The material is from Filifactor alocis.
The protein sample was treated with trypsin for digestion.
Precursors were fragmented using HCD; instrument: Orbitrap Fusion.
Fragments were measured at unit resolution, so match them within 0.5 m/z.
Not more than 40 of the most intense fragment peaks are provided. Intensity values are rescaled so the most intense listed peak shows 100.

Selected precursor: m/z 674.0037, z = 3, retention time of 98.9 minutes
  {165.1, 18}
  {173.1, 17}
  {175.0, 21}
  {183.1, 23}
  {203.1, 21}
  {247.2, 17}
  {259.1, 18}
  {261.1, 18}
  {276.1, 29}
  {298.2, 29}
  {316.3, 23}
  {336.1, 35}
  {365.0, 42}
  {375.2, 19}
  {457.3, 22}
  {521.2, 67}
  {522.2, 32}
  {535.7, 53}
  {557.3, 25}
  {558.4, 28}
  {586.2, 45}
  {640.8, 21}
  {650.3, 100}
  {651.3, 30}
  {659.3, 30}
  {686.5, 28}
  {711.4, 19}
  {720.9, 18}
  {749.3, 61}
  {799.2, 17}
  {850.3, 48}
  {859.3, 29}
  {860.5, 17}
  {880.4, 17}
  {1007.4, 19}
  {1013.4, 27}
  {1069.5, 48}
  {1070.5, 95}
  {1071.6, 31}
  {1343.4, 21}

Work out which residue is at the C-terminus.
Lysine, written K.

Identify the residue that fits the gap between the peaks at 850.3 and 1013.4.
The gap amounts to 163.1; the matching residue is tyrosine (Y) at residue mass 163.1.

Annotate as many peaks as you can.
y3+ +AM(ox)K = 365.0; y3++ = 183.1; y5+ +GV = 521.2; y5++ = 261.1; y6+ +E = 650.3; y7+ +V = 749.3; y7++ = 375.2; y8+ +T = 850.3; y9+ +Y = 1013.4; y13+ = 1343.4; b2+ +TT = 203.1; b10+ = 1007.4; b11++ +Y = 586.2; y2-H2O+ = 276.1; b3-H2O+ = 298.2; b6-H2O+ = 659.3; a2+ = 175.0; y6+ M+1 = 651.3

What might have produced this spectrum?
TTIFTLGSADYTVEGVAM(ox)K
Posterior probability: 99%

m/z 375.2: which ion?
The peak at m/z 375.2 is the ion y7++, which here means the last 7 residues (VEGVAMK), charge 2+.